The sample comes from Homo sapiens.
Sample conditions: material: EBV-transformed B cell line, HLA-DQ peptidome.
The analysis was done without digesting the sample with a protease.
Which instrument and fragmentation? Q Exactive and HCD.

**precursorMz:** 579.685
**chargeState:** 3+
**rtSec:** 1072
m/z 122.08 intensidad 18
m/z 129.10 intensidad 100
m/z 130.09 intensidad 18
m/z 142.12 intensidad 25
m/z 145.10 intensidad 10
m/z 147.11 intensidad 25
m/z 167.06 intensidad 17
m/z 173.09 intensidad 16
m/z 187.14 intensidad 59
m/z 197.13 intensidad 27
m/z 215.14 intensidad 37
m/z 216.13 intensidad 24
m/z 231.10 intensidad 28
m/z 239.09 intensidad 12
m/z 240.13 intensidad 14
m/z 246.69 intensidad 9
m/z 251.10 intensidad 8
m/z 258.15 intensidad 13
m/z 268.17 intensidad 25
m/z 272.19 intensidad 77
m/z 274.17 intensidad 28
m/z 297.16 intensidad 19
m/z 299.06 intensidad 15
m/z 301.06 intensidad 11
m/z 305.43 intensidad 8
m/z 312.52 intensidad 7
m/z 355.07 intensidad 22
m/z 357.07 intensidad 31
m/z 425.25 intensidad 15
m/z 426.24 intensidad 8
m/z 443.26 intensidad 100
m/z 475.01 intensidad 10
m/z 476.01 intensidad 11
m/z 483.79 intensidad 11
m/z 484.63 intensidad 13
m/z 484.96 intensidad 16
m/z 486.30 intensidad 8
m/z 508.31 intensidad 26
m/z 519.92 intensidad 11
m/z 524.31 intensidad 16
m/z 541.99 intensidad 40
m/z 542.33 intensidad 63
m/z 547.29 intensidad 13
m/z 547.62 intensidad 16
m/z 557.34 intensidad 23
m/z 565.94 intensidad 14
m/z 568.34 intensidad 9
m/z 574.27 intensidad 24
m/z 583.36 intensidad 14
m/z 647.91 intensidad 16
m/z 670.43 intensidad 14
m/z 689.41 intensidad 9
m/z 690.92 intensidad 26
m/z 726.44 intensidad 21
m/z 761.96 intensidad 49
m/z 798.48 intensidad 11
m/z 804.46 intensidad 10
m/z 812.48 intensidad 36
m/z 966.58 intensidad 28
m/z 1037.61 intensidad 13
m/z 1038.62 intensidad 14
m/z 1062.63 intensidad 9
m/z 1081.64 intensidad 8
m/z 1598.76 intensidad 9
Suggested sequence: ITAASKKAPAQKVPAQK
ID confidence: 99%
Matched intensity: 64%; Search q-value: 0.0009; From protein: Large ribosomal subunit protein eL14 (RPL14, P50914); Residues the ladder does not order: S5-K6, P9-A10, P14-Q16
Ion assignments: [(129.10, "y1-H2O"), (130.09, "y1-NH3"), (145.10, "int. TA-CO"), (147.11, "y1"), (173.09, "int. TA"), (187.14, "a2"), (197.13, "b2-H2O"), (215.14, "b2"), (216.13, "int. SK"), (240.13, "int. APA"), (258.15, "y2-NH3"), (268.17, "b3-H2O"), (297.16, "int. PAQ"), (425.25, "y4-H2O"), (426.24, "b5-H2O"), (443.26, "y4"), (483.79, "y9++"), (484.63, "y14+++"), (484.96, "y14+++ isotope"), (508.31, "y15+++"), (541.99, "y16+++"), (542.33, "y5"), (583.36, "y11++"), (647.91, "b13++"), (670.43, "y6"), (690.92, "y13++"), (726.44, "y14++"), (761.96, "y15++"), (798.48, "y7"), (812.48, "y16++"), (966.58, "y9"), (1037.61, "y10"), (1038.62, "y10 isotope")]